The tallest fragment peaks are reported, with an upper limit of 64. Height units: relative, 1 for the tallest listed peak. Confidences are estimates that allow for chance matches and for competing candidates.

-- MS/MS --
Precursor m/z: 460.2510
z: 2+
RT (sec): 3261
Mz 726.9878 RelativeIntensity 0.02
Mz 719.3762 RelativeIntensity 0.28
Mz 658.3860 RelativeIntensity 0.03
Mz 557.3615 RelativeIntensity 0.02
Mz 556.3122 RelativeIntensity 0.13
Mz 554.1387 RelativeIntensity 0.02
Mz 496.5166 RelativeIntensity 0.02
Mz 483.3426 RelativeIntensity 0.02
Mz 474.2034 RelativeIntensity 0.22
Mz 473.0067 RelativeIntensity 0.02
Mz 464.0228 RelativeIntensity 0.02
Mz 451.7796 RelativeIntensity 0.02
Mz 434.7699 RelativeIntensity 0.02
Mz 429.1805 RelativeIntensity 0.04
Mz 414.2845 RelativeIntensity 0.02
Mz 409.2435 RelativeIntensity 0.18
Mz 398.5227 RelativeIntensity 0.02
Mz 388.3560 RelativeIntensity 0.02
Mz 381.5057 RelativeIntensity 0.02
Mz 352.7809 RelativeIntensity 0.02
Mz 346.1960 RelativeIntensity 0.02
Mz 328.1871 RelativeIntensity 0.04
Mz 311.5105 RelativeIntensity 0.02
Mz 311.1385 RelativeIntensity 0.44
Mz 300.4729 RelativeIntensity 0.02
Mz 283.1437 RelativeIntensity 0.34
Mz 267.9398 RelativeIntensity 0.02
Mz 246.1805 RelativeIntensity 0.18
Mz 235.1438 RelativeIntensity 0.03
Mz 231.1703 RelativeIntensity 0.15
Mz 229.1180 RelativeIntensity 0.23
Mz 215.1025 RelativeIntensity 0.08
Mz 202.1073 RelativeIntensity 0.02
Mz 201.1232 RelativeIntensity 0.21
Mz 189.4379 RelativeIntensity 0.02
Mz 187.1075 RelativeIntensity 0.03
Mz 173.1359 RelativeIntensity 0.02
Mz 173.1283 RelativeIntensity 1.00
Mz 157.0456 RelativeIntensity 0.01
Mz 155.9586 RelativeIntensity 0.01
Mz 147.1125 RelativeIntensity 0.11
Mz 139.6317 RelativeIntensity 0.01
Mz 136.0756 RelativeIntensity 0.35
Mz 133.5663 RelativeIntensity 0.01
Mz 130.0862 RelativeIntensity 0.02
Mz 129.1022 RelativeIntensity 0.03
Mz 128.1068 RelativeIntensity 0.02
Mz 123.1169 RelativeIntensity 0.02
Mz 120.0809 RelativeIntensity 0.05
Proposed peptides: {"SLYFYVK": 0.99}
Chemical formula: C47H66N8O11
Calculated mass: 918.4851 Da
Mass error: +2.5 ppm
Cleavages seen: 5 of 6
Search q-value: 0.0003
From protein: Phosphate ABC transporter substrate-binding protein (THSYN_05760, A0A2K8U645)
Neutral mass: 918.487 Da
Peak assignments: 173.1283 (a2); 311.1385 (internal-YF); 136.0756 (Imm-Y); 283.1437 (internal-YF-CO); 719.3762 (y5); 474.2034 (internal-YFY); 201.1232 (b2); 409.2435 (y3); 246.1805 (y2); 556.3122 (y4); 147.1125 (y1); 120.0809 (Imm-F); 129.1022 (y1-H2O); 130.0862 (y1-NH3)

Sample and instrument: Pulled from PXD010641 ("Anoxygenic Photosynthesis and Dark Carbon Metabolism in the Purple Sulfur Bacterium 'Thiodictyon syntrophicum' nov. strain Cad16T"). The sample derives from Candidatus Thiodictyon syntrophicum str. Cad16. The peptides result from digestion with trypsin. Fragmentation was carried out by HCD, with Q Exactive as the instrument.